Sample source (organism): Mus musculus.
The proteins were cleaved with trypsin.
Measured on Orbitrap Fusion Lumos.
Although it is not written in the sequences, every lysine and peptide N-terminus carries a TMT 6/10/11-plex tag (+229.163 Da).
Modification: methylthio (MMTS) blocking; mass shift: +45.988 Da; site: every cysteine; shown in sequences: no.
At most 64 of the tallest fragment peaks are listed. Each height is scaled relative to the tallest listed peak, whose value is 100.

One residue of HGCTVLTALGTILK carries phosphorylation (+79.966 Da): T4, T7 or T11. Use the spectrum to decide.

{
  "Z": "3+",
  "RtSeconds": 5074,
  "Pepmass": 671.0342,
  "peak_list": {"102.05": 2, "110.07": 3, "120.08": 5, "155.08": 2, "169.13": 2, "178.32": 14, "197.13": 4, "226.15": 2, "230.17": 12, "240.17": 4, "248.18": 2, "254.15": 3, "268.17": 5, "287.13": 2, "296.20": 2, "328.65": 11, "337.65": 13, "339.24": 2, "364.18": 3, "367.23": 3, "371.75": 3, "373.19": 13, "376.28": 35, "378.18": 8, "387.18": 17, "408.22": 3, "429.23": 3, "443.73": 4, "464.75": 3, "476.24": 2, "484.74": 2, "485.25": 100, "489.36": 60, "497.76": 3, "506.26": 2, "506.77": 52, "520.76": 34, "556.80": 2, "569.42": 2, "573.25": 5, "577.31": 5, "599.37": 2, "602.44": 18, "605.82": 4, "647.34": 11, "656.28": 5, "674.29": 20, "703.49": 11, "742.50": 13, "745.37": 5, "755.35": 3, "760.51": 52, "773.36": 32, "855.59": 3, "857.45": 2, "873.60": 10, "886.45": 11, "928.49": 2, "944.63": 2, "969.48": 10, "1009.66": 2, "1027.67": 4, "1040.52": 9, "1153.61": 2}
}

Fits T7, not T4: b5^2+ at 387.18, b4 at 674.29 and b5 at 773.36. T7, not T11, is consistent with y4 at 703.49, y5 at 760.51 and y6 at 873.60. The position is T7, as in HGCTVLT[+79.9663]ALGTILK.

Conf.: confident
Annotation:
ion	m/z
imm(H)	110.07
cleaved tag	230.17
b3^2+	287.13
b4-H2O^2+	328.65
b4^2+	337.65
a1	339.24
b1	367.23
y5-H2O^2+	371.75
y1	376.28
b5-H2O^2+	378.18
b5^2+	387.18
b6^2+	443.73
b7-H3PO4^2+	485.25
y2	489.36
b8-H3PO4^2+	520.76
b3	573.25
b9-H3PO4^2+	577.31
y3	602.44
b10-H3PO4^2+	605.82
b4-H2O	656.28
b4	674.29
y4	703.49
y5-H2O	742.50
a5	745.37
b5-H2O	755.35
y5	760.51
b5	773.36
y6-H2O	855.59
y6	873.60
b6	886.45
y7	944.63
b7-H3PO4	969.48
y8-H3PO4	1027.67
b8-H3PO4	1040.52
b9-H3PO4	1153.61